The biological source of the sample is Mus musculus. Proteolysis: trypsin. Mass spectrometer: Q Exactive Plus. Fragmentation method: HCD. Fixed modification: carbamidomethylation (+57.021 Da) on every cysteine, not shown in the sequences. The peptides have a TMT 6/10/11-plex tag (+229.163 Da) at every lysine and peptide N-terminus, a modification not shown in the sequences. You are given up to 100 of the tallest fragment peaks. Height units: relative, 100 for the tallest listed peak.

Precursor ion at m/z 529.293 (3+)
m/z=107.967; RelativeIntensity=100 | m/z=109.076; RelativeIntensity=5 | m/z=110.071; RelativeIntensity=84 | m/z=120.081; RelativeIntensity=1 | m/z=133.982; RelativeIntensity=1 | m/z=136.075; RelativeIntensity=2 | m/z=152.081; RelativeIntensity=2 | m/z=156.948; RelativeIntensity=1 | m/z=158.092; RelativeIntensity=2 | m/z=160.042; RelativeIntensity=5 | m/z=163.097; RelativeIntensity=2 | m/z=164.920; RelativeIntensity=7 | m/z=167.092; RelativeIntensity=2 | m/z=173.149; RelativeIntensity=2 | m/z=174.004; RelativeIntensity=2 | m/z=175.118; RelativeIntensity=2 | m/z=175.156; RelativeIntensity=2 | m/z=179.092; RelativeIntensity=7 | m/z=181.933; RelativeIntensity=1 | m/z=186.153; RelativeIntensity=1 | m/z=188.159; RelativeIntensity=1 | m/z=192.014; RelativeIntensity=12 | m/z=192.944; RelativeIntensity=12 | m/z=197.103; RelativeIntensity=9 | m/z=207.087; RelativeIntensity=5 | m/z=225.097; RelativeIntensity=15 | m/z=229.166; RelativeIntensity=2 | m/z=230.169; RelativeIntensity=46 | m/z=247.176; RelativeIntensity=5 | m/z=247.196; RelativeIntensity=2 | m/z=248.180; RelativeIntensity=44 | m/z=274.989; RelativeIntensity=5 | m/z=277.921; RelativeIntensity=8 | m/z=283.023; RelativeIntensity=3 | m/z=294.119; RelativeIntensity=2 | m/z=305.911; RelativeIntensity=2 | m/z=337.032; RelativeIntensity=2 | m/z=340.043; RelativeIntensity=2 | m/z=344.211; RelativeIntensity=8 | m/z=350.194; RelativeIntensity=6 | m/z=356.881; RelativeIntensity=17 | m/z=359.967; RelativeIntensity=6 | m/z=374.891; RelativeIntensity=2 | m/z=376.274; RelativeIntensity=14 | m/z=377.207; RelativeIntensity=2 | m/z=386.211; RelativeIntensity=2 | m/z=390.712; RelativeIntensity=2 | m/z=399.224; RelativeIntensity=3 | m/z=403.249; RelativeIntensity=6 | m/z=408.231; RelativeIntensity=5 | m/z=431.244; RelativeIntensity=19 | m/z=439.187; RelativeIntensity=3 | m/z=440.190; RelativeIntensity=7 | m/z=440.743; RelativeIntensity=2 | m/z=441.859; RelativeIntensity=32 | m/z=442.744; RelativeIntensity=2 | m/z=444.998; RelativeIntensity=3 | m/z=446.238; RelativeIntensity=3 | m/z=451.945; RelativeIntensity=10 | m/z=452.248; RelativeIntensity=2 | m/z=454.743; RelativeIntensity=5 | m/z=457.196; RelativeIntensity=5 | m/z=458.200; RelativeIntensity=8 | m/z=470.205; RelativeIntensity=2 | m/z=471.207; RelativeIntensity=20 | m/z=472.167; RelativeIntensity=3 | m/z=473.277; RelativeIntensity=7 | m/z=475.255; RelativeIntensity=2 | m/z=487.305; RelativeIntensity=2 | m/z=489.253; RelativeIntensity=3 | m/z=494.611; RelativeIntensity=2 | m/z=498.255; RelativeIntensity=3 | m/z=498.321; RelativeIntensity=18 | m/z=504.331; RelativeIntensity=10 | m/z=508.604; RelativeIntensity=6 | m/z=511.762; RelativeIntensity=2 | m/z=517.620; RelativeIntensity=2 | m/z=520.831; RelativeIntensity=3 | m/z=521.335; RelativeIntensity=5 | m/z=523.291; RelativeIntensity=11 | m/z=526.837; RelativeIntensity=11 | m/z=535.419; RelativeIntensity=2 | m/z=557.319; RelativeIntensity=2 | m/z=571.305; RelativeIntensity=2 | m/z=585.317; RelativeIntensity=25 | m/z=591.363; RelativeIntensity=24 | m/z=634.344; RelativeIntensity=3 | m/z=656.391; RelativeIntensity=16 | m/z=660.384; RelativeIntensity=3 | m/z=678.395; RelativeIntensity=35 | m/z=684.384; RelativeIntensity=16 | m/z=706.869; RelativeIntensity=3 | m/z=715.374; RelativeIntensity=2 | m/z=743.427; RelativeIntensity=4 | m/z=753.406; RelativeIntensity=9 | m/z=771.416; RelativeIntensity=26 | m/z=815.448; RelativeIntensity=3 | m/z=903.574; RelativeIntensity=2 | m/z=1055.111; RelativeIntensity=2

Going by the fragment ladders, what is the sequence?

The neutral mass calculated from the precursor m/z 529.293 and charge 3+ is 1584.857 Da.

y ladder (C-terminus first), start = water + proton (19.018):
y1 376.274: +357.256 = K(+229.16)
y2 504.331: +128.057 = Q
y3 591.363: +87.032 = S
y4 678.395: +87.032 = S
y5 815.448: +137.053 = H
Mass difference, last y ion to MH+: 770.42 = an unresolved gap

b fragments, read from the N-terminus, starting with one proton (1.007):
b1 344.211: +343.204 = N with the terminal +229.16
b2 431.244: +87.033 = S
b4 585.317: +154.073 = maybe G + P; order not shown
b5 684.384: +99.067 = V
b6 771.416: +87.032 = S

These steps get as far as NS[154.073 Da]VSHSSQK, leaving the gaps open.

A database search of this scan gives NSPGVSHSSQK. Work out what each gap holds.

PG accounts for the 154.073 gap (calc. 154.074).
Total: 1584.863 Da calculated, 1584.857 Da from the precursor.

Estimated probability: 99%
Explained peaks: 110.07 [immonium H], 230.17 [cleaved tag], 344.21 [b1], 376.27 [y1], 399.22 [y5-H2O 2+], 403.25 [a2], 408.23 [y5 2+], 431.24 [b2], 440.19 [int(HSSQ)], 442.74 [y6-H2O 2+], 454.74 [b7 2+], 487.31 [y2-NH3], 489.25 [b8-H2O 2+], 498.26 [b8 2+], 504.33 [y2], 523.29 [p-H2O 3+], 557.32 [a4], 585.32 [b4], 591.36 [y3], 656.39 [a5], 660.38 [y4-H2O], 678.40 [y4], 684.38 [b5], 743.43 [a6], 753.41 [b6-H2O], 771.42 [b6], 815.45 [y5]